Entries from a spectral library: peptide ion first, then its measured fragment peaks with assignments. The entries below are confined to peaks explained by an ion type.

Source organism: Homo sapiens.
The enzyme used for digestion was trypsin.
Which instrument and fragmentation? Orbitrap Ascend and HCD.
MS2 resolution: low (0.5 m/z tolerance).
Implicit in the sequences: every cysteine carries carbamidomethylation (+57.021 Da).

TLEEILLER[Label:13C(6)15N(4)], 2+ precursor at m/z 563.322
185.1  1503 "y1"
187.1  7969 "a2"
197.2  532 "b2-H2O"
215.2  2126 "b2"
314.1  564 "y2"
344.1  1088 "b3"
427.3  1787 "y3"
428.3  641 "y3 M+1"
473.2  510 "b4"
522.4  500 "y4-H2O"
540.3  2096 "y4"
653.4  2126 "y5"
654.4  500 "y5 M+1"
782.5  3669 "y6"
893.5  993 "y7-H2O"
911.6  10000 "y7"
How sure: 0.99

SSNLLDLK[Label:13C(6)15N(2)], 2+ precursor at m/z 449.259
137.2  6484 "y1-H2O"
147.1  10000 "a2"
155.1  5776 "y1"
157.0  2046 "b2-H2O"
175.1  2632 "b2"
268.2  9795 "y2"
289.1  1689 "b3"
383.2  7891 "y3"
402.2  2622 "b4"
496.5  8306 "y4"
515.2  1445 "b5"
609.5  5435 "y5"
706.5  2090 "y6-NH3"
723.5  9155 "y6"
793.5  1334 "y7-NH3"
810.5  2406 "y7"
How sure: 0.99

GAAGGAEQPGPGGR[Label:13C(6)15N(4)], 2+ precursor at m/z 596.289
129.1  964 "b2"
167.1  769 "y1-H2O"
185.0  1137 "y1"
242.2  946 "y2"
299.1  1425 "y3"
396.2  782 "y4"
532.3  1675 "y6-H2O or y12++"
550.3  10000 "y6"
642.2  1204 "b8"
678.4  2433 "y7"
807.4  3279 "y8"
878.5  1188 "y9"
935.6  2069 "y10"
992.5  3348 "y11"
How sure: 0.99

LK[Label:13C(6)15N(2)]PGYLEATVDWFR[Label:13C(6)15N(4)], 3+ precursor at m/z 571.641
159.1  644 "W immonium"
185.1  1135 "y1"
250.1  1084 "b2"
332.1  1598 "y2"
517.4  581 "y8++"
518.2  6172 "y3"
519.2  558 "y3 M+1"
567.3  656 "b5"
615.3  361 "y4-H2O"
633.3  10000 "y4"
634.4  1273 "y4 M+1"
680.4  491 "b6"
714.4  1461 "y5-H2O"
723.5  1065 "y12-H2O++"
732.4  5508 "y5"
733.3  1078 "y5 M+1"
800.5  436 "y13++"
809.5  821 "b7"
815.4  260 "y6-H2O"
833.4  3586 "y6"
834.4  679 "y6 M+1"
880.5  970 "b8"
886.5  1081 "y7-H2O"
904.5  3489 "y7"
905.4  599 "y7 M+1"
963.6  933 "b9-H2O"
981.6  886 "b9"
1015.5  1285 "y8-H2O"
1033.5  1567 "y8"
1146.6  541 "y9"
1309.7  309 "y10"
1366.6  335 "y11"
How sure: 0.99